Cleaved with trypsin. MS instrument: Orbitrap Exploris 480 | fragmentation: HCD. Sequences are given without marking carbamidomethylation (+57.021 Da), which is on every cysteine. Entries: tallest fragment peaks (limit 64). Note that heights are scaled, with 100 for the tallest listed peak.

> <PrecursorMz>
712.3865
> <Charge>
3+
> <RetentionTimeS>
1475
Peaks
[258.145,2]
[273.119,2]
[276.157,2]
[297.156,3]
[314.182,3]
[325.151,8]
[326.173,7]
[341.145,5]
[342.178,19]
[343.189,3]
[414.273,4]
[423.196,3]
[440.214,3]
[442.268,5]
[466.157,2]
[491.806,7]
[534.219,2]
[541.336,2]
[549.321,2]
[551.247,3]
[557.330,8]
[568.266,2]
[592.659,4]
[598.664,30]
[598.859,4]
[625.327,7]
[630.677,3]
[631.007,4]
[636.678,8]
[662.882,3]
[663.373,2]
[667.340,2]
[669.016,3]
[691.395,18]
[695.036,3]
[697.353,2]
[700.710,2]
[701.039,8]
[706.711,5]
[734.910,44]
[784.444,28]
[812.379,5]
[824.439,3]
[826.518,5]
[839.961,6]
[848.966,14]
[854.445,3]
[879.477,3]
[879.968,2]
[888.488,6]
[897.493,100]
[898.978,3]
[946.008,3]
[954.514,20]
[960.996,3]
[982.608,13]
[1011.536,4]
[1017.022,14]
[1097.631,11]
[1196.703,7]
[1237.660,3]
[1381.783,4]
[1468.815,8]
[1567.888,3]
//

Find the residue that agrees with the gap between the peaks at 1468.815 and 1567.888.
Observed 99.073, residue mass 99.068, matched to valine (V).

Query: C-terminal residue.
Lysine (K).

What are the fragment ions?
y2-H2O+ (258.15), int. SGQ (273.12), y2+ (276.16), a3+ (314.18), b3-NH3+ (325.15), int. PEV (326.17), int. NPE (341.15), b3+ (342.18), int. NPEV (440.21), y4-H2O+ (442.27), y9++ (491.81), y10++ (549.32), b5-NH3+ (551.25), y5+ (557.33), y17+++ (598.66), y11++ (598.86), y18+++ (636.68), y12++ (662.88), b6+ (667.34), y13++ (691.40), p-NH3+++ (706.71), y14++ (734.91), y15++ (784.44), y7+ (826.52), y16-H2O++ (839.96), y16++ (848.97), y17-H2O++ (888.49), y17++ (897.49), y18-NH3++ (946.01), y18++ (954.51), y9+ (982.61), y19++ (1011.54), y10+ (1097.63), y11+ (1196.70), y13+ (1381.78), y14+ (1468.82), y15+ (1567.89)

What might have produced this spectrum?
LNNPEVSGQVDGVLRPALEK, probability 99%